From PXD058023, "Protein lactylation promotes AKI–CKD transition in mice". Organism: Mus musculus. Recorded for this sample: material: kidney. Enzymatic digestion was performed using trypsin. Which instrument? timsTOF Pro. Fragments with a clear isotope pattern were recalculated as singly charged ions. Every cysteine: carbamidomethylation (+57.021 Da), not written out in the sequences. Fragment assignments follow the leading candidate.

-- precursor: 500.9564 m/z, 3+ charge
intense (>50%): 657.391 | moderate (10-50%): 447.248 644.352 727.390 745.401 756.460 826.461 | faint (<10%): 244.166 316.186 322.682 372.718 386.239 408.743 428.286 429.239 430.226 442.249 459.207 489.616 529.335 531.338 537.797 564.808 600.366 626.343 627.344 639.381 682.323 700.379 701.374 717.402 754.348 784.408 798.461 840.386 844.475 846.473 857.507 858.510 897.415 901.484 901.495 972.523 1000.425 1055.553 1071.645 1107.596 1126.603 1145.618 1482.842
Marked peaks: 244.166 y2, 428.286 y4, 529.335 y5, 600.366 y6, 657.391 y7, 756.460 y8, 857.507 y9, 1071.645 y10, 430.226 b3, 644.352 b4, 322.682 b4(2+), 745.401 b5, 844.475 b6, 901.495 b7, 972.523 b8, 639.381 y7-18, 626.343 b4-18, 727.390 b5-18, 826.461 b6-18, 442.249 b7-18(2+), 1055.553 b9-18, 1126.603 b10-18, 717.402 a5, 316.186 int K(hib)T
Best hit: RLCK(hib)TVGATALPK
Estimated confidence: fairly high
Could also be: none close
PTMs: hydroxyisobutyrylation on K4; Chemical formula: C65H117N19O19S; Bond coverage: 8 of 12; Precursor neutral mass: 1499.847 Da; Residues the ladder does not order: R1-C3, A10-L11, P12-K13